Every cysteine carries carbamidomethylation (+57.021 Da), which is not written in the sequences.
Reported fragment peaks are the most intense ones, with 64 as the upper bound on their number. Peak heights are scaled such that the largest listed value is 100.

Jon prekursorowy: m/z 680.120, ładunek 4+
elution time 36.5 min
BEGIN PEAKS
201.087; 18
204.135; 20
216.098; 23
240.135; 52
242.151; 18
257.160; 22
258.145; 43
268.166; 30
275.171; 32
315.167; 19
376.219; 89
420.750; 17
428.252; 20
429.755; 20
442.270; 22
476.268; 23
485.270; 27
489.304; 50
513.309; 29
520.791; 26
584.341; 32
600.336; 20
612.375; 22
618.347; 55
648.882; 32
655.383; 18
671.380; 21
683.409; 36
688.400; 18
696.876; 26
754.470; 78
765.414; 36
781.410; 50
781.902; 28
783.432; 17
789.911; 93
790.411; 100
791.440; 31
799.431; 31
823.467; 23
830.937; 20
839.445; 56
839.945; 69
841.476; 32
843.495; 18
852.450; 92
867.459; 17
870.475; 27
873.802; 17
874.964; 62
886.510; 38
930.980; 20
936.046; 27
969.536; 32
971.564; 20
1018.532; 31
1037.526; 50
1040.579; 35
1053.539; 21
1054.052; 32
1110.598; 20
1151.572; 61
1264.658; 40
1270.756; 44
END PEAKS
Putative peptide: VAAEKLAASQAVGEKLNGQSFEITQK - 99%
PTMs: none; Molecular formula: C118H197N33O40; Monoisotopic mass: 2716.4396 Da; Share of listed intensity explained: 65%; Bonds covered: 17 of 25; Measured neutral mass: 2716.451 Da
Peak labels: 275.171 [y2], 376.219 [y3], 489.304 [y4], 618.347 [y5], 765.414 [y6], 852.450 [y7], 1037.526 [y9], 1151.572 [y10], 1264.658 [y11], 696.876 [y12²⁺], 789.911 [y14²⁺], 839.445 [y15²⁺], 874.964 [y16²⁺], 1053.539 [y20²⁺], 242.151 [b3], 612.375 [b6], 683.409 [b7], 841.476 [b9], 969.536 [b10], 485.270 [b10²⁺], 1040.579 [b11], 520.791 [b11²⁺], 781.410 [b23³⁺], 257.160 [y2-H2O], 258.145 [y2-NH3], 600.336 [y5-H2O], 830.937 [y15-NH3²⁺], 823.467 [b9-H2O], 476.268 [b10-H2O²⁺], 201.087 [internal AE], 216.098 [internal SQ], 315.167 [internal GEK], 428.252 [internal GEKL], 442.270 [internal AEKL], 790.411 [y14²⁺+i], 839.945 [y15²⁺+i]

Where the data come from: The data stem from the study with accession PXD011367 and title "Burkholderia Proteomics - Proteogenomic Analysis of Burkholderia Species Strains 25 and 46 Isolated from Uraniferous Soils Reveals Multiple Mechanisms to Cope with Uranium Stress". The sample was taken from Burkholderia sp. H5.7(2011). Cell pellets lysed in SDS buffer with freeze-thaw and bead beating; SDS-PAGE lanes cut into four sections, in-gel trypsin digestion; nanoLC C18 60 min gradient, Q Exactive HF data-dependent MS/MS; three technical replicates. Conditions of this sample: strain: SRS-46; genome: SAMN08567954; material: cells; treatment: untreated (no uranium); dose: 0 µM uranium; time: 1 day; medium: 4 M medium with 0.04% yeast extract. The digesting enzyme was trypsin.